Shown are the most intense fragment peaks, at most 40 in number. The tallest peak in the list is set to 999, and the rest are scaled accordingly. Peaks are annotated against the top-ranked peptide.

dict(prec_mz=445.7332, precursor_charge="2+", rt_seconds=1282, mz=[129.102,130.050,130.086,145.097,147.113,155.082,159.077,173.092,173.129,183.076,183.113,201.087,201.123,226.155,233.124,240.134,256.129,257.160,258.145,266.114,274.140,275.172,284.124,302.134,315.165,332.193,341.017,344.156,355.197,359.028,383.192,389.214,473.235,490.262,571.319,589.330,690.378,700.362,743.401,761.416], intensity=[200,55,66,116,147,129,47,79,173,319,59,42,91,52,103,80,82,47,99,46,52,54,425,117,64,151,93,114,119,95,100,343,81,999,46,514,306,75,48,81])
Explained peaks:
mz,ion
129.102,y1-18
130.050,b1
130.086,y1-17
147.113,y1
159.077,internal TG
173.092,a2
173.129,internal TV-28
183.076,b2-18
183.113,internal TV-18
201.087,b2
201.123,internal TV
257.160,y2-18
258.145,y2-17
274.140,a3
275.172,y2
284.124,b3-18
302.134,b3
315.165,y3-17
332.193,y3
344.156,internal TGGQ
383.192,b4-18
389.214,y4
473.235,y5-17
490.262,y5
571.319,y6-18
589.330,y6
690.378,y7
743.401,y8-18
761.416,y8
Top hit: [Acetyl]-SATVTGGQK
Confidence in the match: very high, 99%
Mods: acetylation on the N-terminus
Molecular formula: C36H63N11O15
Precursor mass error: +1.5 ppm
Matched intensity: 83%
Bond coverage: 8 of 8

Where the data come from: Source species: Homo sapiens. The sample: clinical group: histologically normal; time: adult; material: spinal cord; extract: basic reversed-phase peptide fractionation; method: basic reversed-phase fractionation, LTQ Orbitrap Elite; fraction: 12. Frag. method: HCD.